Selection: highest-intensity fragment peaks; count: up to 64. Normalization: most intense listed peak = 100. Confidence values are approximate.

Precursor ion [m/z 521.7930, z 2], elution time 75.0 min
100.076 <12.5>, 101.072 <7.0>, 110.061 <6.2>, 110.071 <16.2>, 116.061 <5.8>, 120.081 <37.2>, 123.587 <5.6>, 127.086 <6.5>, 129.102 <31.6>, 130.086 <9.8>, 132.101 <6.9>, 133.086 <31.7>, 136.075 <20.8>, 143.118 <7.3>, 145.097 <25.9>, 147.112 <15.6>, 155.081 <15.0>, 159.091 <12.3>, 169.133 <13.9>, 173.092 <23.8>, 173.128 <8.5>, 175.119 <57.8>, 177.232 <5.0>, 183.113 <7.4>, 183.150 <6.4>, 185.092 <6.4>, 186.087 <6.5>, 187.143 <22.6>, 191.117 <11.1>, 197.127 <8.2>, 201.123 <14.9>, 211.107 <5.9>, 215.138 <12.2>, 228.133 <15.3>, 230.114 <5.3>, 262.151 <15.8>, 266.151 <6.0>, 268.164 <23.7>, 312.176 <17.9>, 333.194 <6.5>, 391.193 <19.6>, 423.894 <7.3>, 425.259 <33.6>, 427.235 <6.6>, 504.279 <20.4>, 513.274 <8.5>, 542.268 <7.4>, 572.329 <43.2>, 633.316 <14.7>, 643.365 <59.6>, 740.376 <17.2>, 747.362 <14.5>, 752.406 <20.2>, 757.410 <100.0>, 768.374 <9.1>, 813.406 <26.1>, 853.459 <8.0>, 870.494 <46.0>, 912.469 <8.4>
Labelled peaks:
| m/z | ion |
|---|---|
| 175.119 | y1 |
| 312.176 | y2 |
| 425.259 | y3 |
| 572.329 | y4 |
| 643.365 | y5 |
| 757.410 | y6 |
| 870.494 | y7 |
| 173.092 | b2 |
| 740.376 | y6-17 |
| 853.459 | y7-17 |
| 427.235 | y7-17^2+ |
| 155.081 | b2-18 |
| 268.164 | b3-18 |
| 145.097 | a2 |
| 513.274 | parent-17^2+ |
| 186.087 | int(NA) |
| 187.143 | int(TL-28) |
| 197.127 | int(TL-18) |
| 215.138 | int(TL) |
| 228.133 | int(LN) |
| 110.071 | immonium H |
| 120.081 | immonium F |
What it could be:
- ATLNAFLHR: 99%
Mods: none
Molecular formula: C47H75N15O12
Intensity explained: 58%
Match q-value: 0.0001
Source protein: ATPase family AAA domain-containing protein 3A (Atad3a, Q925I1)
Protein positions: 430-438
Species: Mus musculus
Observed mass: 1041.571 Da
Order taken from the database: A1-T2

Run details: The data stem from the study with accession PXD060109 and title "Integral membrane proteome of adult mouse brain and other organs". Sample source (organism): Mus musculus. Recorded for this sample: genotype: wild type; material: spleen; extract: integral membrane fraction (carbonate-extracted); time: adult. The sample was digested using trypsin.